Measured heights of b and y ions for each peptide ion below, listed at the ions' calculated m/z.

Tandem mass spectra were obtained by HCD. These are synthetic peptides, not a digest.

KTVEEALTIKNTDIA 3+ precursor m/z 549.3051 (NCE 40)
203.139 [45.1] (y2),
230.150 [23.2] (b2),
329.218 [21.2] (b3),
436.740 [7.0] (b8^2),
458.261 [24.1] (b4),
493.282 [5.0] (b9^2),
587.304 [44.9] (b5),
614.351 [14.3] (b11^2),
658.341 [100.0] (b6),
659.348 [34.6] (y12^2),
661.352 [17.7] (y6),
664.875 [5.7] (b12^2),
722.388 [21.2] (b13^2),
759.406 [5.3] (y14^2),
771.425 [56.1] (b7),
774.436 [6.4] (y7),
872.472 [48.2] (b8),
985.556 [31.5] (b9)

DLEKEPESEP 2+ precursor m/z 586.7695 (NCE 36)
116.071 [100.0] (y1),
229.118 [12.2] (b2),
358.161 [4.6] (b3),
486.256 [3.3] (b4),
558.241 [3.0] (y5),
615.298 [21.6] (b5),
841.394 [3.4] (b7),
928.426 [3.8] (b8),
1057.468 [2.9] (b9)

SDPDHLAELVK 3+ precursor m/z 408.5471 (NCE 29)
147.113 [100.0] (y1),
203.066 [22.6] (b2),
246.181 [13.4] (y2),
405.248 [29.4] (y7^2),
462.761 [12.3] (y8^2),
488.308 [13.4] (y4),
511.287 [29.5] (y9^2),
539.264 [3.6] (b10^2),
559.345 [19.9] (y5),
672.429 [21.1] (y6),
809.488 [3.3] (y7),
924.515 [11.8] (y8)

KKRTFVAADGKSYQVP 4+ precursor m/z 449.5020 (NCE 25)
116.071 [100.0] (y1),
129.102 [12.1] (b2^2),
215.139 [4.9] (y2),
380.745 [9.7] (b6^2),
416.264 [8.1] (b7^2),
451.782 [12.2] (b8^2),
484.937 [12.4] (b13^3),
509.296 [10.8] (b9^2),
527.623 [21.7] (b14^3),
537.806 [5.8] (b10^2),
560.646 [19.4] (b15^3),
601.854 [8.1] (b11^2),
726.902 [2.3] (b13^2),
790.931 [30.5] (b14^2)

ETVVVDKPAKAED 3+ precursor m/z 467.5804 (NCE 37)
134.045 [15.4] (y1),
231.098 [9.8] (b2),
263.087 [4.9] (y2),
315.658 [7.2] (y6^2),
330.166 [2.5] (b3),
334.124 [3.9] (y3),
379.706 [9.7] (y7^2),
437.219 [7.1] (y8^2),
462.219 [24.8] (y4),
486.753 [8.8] (y9^2),
533.257 [13.5] (y5),
536.288 [6.2] (y10^2),
630.309 [100.0] (y6),
758.404 [14.8] (y7),
873.431 [16.4] (y8),
972.500 [6.8] (y9)

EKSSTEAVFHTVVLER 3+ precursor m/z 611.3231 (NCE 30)
175.119 [11.8] (y1),
258.145 [6.4] (b2),
304.162 [1.1] (y2),
345.177 [6.5] (b3),
417.246 [6.0] (y3),
427.248 [16.1] (y7^2),
500.782 [9.8] (y8^2),
516.314 [13.8] (y4),
550.317 [5.6] (y9^2),
558.770 [3.2] (b10^2),
585.835 [16.0] (y10^2),
609.293 [2.9] (b11^2),
615.382 [21.9] (y5),
650.356 [14.9] (y11^2),
662.299 [0.9] (b6),
700.880 [20.6] (y12^2),
716.430 [43.8] (y6),
733.336 [3.0] (b7),
744.396 [27.1] (y13^2),
787.912 [100.0] (y14^2),
829.425 [1.1] (b15^2),
832.405 [4.1] (b8),
851.960 [1.3] (y15^2),
853.489 [27.0] (y7),
979.473 [5.1] (b9),
1000.557 [23.9] (y8),
1099.626 [6.4] (y9),
1170.663 [4.5] (y10),
1299.706 [1.2] (y11)

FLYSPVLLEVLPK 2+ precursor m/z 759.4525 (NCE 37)
147.113 [10.6] (y1),
244.166 [76.9] (y2),
261.160 [100.0] (b2),
357.250 [22.4] (y3),
424.223 [8.5] (b3),
456.318 [12.8] (y4),
504.329 [11.3] (y9^2),
511.255 [3.4] (b4),
585.361 [14.0] (y5),
698.445 [19.5] (y6),
811.529 [30.0] (y7),
820.460 [1.0] (b7),
910.597 [9.5] (y8),
1007.650 [35.9] (y9),
1094.682 [15.5] (y10),
1257.745 [12.9] (y11),
1370.829 [1.2] (y12)

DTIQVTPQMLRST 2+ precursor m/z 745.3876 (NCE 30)
120.066 [1.1] (y1),
207.098 [0.5] (y2),
217.082 [21.1] (b2),
330.166 [14.4] (b3),
363.199 [10.4] (y3),
416.721 [9.7] (y7^2),
458.225 [23.8] (b4),
467.245 [3.8] (y8^2),
476.283 [6.9] (y4),
557.293 [11.5] (b5),
580.808 [1.5] (y10^2),
607.323 [6.7] (y5),
658.341 [5.9] (b6),
735.382 [2.9] (y6),
832.435 [100.0] (y7),
933.482 [88.6] (y8),
1032.551 [50.5] (y9),
1127.577 [0.8] (b10),
1160.609 [27.9] (y10),
1273.693 [1.9] (y11)

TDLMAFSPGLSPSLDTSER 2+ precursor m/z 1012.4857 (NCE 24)
330.166 [14.5] (b3),
461.206 [5.3] (b4),
532.244 [9.5] (b5),
607.268 [5.2] (y5),
629.817 [11.4] (y12^2),
673.333 [8.2] (y13^2),
679.312 [10.1] (b6),
766.344 [11.3] (b7),
904.437 [23.9] (y8),
904.448 [23.9] (y17^2),
991.469 [24.9] (y9),
1033.502 [8.4] (b10),
1120.534 [5.2] (b11),
1161.575 [8.3] (y11),
1258.627 [100.0] (y12),
1345.659 [44.9] (y13),
1492.728 [23.7] (y14),
1563.765 [8.8] (y15)

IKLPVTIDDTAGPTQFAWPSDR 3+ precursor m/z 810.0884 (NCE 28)
175.119 [10.4] (y1),
242.186 [9.6] (b2),
355.270 [6.7] (b3),
366.177 [3.3] (y6^2),
377.178 [4.9] (y3),
474.231 [100.0] (y4),
551.392 [4.5] (b5),
602.791 [12.3] (y10^2),
631.302 [8.1] (y11^2),
660.310 [51.0] (y5),
711.896 [3.2] (b14^2),
731.347 [51.1] (y6),
765.523 [5.4] (b7),
775.925 [4.6] (b15^2),
849.459 [7.5] (b16^2),
878.416 [46.2] (y7),
880.550 [4.6] (b8),
884.978 [4.9] (b17^2),
978.017 [2.0] (b18^2),
995.577 [3.2] (b9),
1006.474 [16.9] (y8),
1037.497 [3.4] (y19^2),
1094.039 [2.5] (y20^2),
1096.625 [3.9] (b10),
1107.522 [7.8] (y9),
1167.662 [9.4] (b11),
1204.575 [11.6] (y10),
1224.683 [18.2] (b12),
1261.596 [14.0] (y11),
1332.633 [3.4] (y12),
1422.784 [3.7] (b14),
1550.842 [2.6] (b15)

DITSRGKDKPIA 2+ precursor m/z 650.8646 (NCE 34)
203.139 [4.5] (y2),
229.118 [26.8] (b2),
300.192 [49.1] (y3),
330.166 [3.6] (b3),
428.287 [8.7] (y4),
501.272 [25.0] (b9^2),
536.809 [5.3] (y10^2),
549.799 [33.4] (b10^2),
573.299 [4.4] (b5),
593.351 [15.0] (y11^2),
606.341 [100.0] (b11^2),
758.416 [11.0] (b7),
873.442 [44.1] (b8),
1001.537 [65.0] (b9),
1072.611 [5.3] (y10)

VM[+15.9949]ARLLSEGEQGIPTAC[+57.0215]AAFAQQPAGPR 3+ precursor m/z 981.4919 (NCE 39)
175.119 [21.7] (y1),
247.111 [9.6] (b2),
272.172 [18.1] (y2),
329.193 [19.7] (y3),
400.230 [7.2] (y4),
474.249 [5.4] (b4),
487.260 [9.9] (b9^2),
497.283 [97.5] (y5),
551.782 [9.7] (b10^2),
587.333 [8.6] (b5),
615.811 [4.5] (b11^2),
625.342 [30.9] (y6),
644.322 [20.2] (b12^2),
700.417 [26.0] (b6),
753.400 [40.7] (y7),
787.449 [11.1] (b7),
824.437 [60.3] (y8),
916.492 [24.4] (b8),
971.506 [65.2] (y9),
973.514 [22.8] (b9),
1042.543 [59.4] (y10),
1102.556 [23.6] (b10),
1113.580 [37.7] (y11),
1230.615 [4.5] (b11),
1273.611 [40.9] (y12),
1287.636 [27.2] (b12),
1344.648 [23.8] (y13),
1400.720 [17.6] (b13),
1445.695 [13.5] (y14),
1542.748 [100.0] (y15)